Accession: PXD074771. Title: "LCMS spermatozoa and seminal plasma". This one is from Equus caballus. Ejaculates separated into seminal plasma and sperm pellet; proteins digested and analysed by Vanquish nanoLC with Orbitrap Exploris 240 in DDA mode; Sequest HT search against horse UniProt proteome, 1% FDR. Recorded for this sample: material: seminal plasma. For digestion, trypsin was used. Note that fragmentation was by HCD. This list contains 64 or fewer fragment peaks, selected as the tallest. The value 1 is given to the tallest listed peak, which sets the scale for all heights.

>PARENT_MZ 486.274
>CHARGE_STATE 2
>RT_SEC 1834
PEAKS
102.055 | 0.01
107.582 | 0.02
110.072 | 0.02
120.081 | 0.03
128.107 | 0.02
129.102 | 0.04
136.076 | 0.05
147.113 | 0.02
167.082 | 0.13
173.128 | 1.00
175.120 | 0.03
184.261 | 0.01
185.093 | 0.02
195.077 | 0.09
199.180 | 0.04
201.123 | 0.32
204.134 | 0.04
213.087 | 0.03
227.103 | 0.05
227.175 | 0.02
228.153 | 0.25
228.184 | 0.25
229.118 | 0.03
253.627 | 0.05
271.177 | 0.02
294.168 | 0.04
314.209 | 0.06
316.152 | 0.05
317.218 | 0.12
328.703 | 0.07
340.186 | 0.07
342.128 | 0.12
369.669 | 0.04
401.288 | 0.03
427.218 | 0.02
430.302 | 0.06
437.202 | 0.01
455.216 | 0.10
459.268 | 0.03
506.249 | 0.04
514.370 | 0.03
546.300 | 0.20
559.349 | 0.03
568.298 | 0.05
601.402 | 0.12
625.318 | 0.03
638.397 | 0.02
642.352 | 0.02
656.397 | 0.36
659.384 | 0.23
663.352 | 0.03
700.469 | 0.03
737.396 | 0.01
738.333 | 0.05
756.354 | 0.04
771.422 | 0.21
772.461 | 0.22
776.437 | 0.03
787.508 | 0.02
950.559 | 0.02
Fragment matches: 147.113 y1 +K, 204.134 y2 +G, 317.218 y3 +L, 430.302 y4 +I, 559.349 y5 +E, 656.397 y6 +P, 328.703 y6^2, 771.422 y7 +D, 201.123 b2 +SI, 316.152 b3 +D, 129.102 y1-H2O, 173.128 a2, 185.093 int(DP-CO), 199.180 int(IL-CO), 213.087 int(DP), 227.103 int(PE), 227.175 int(IL), 229.118 int(ID), 340.186 int(PEI), 342.128 int(DPE), 455.216 int(IDPE), 102.055 imm(E)
Sequence: SIDPEILGK
Conf.: 99%
Runners-up: none
Chemical formula: C43H74N10O15
Share of listed intensity explained: 54%
Cleavages seen: 7 of 8
Taxon: Equus caballus
Measured neutral mass: 970.533 Da
Another precursor seems to contribute: RHPDYSVSLLLR [z=3] - 175.120 y1, 294.168 b2, 401.288 y3, 506.249 b4, 514.370 y4, 601.402 y5, 700.469 y6, 787.508 y7